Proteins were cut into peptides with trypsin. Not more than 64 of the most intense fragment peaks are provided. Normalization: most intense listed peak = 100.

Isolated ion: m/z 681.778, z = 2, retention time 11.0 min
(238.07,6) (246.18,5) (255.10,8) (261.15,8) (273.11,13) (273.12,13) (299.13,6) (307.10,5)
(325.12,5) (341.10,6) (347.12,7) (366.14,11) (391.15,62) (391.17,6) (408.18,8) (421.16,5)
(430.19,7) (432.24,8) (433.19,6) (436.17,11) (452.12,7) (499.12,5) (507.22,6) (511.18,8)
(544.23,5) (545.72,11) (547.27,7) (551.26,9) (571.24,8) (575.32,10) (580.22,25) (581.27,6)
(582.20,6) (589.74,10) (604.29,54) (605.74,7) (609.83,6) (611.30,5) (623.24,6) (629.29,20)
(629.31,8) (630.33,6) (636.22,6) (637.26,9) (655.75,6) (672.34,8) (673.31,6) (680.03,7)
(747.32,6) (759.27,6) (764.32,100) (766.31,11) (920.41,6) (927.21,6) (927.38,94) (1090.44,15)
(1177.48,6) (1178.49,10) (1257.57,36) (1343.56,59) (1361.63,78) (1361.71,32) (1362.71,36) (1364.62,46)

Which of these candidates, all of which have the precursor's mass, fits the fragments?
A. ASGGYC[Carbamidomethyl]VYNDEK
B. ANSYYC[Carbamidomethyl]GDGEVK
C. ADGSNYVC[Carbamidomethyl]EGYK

Option: B; peptide: ANSYYC[Carbamidomethyl]GDGEVK. b and y ions matched: 4 for A, 11 for B and 0 for C.

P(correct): 0.99
Fragment ions: 246.18 y2, 255.10 b3-18, 273.12 b3, 408.18 a4, 432.24 y4, 436.17 b4, 545.72 y9^2, 547.27 y5, 604.29 y6, 637.26 y11-18^2, 759.27 b6, 764.32 y7, 927.38 y8, 1090.44 y9, 1177.48 y10